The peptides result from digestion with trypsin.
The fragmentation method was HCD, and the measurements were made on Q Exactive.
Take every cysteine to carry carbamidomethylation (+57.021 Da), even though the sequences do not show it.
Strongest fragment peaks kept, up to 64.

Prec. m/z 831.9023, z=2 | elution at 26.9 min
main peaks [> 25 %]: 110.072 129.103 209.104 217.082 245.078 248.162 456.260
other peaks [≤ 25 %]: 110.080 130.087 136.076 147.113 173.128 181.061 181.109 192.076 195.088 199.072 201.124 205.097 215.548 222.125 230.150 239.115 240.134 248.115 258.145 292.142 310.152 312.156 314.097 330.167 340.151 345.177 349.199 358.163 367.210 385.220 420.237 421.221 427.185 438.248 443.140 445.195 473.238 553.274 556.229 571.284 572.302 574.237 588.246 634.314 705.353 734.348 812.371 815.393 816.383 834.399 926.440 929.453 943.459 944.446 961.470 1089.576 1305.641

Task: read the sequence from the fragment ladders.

The precursor's neutral mass is 1661.790 Da, given m/z 831.9023 and charge 2+.

y series, C-terminal residue first, counted from water plus a proton (19.018):
y1 147.113: +128.095 = K
y2 248.162: +101.049 = T
y3 385.220: +137.058 = H
y4 456.260: +71.040 = A
y5 571.284: +115.024 = D
y6 734.348: +163.064 = Y
y8 961.470: +227.122 = possibly A + R, or L/I + N, or Q + V (order not shown)
y9 1089.576: +128.106 = K
y11 1305.641: +216.065 = possibly D + T, or E + S (order not shown)
From: last y ion; to: whole peptide (MH+); difference: 357.16 = a gap of unknown composition

The b-ion series, read from the N-terminus, with a start of 1.007 (one proton):
b2 245.078: +244.071 = possibly D + E, or M(+15.99) + P (order not shown)
b3 358.163: +113.085 = L/I
b4 445.195: +87.032 = S
b5 574.237: +129.042 = E
b? 929.453: +355.216 = a gap of unknown composition

That gives <gap 244.071>LSEK<gap 227.122>YDAHTK; these steps do not settle the rest. Each L may be isoleucine.

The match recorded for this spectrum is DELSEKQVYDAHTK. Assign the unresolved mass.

- DE: calculated 244.070, observed 244.071
- QV: calculated 227.127, observed 227.122
Calculated mass 1661.790 Da; observed 1661.790 Da.

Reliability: near certain
Peaks accounted for:
m/z 147.113: y1
m/z 248.162: y2
m/z 385.220: y3
m/z 456.260: y4
m/z 571.284: y5
m/z 734.348: y6
m/z 961.470: y8
m/z 1089.576: y9
m/z 1305.641: y11
m/z 245.078: b2
m/z 358.163: b3
m/z 445.195: b4
m/z 574.237: b5
m/z 929.453: b8
m/z 129.103: y1-18
m/z 130.087: y1-17
m/z 230.150: y2-18
m/z 367.210: y3-18
m/z 438.248: y4-18
m/z 553.274: y5-18
m/z 816.383: y7-17
m/z 943.459: y8-18
m/z 944.446: y8-17
m/z 340.151: b3-18
m/z 427.185: b4-18
m/z 556.229: b5-18
m/z 812.371: b7-18
m/z 217.082: a2
m/z 330.167: a3
m/z 173.128: internal LS-28
m/z 181.109: internal AH-28
m/z 201.124: internal LS
m/z 209.104: internal AH
m/z 239.115: internal HT
m/z 240.134: internal EK-18
m/z 258.145: internal EK
m/z 292.142: internal AHT-18
m/z 310.152: internal AHT
m/z 345.177: internal SEK
m/z 473.238: internal SEKQ
m/z 110.072: H immonium
m/z 136.076: Y immonium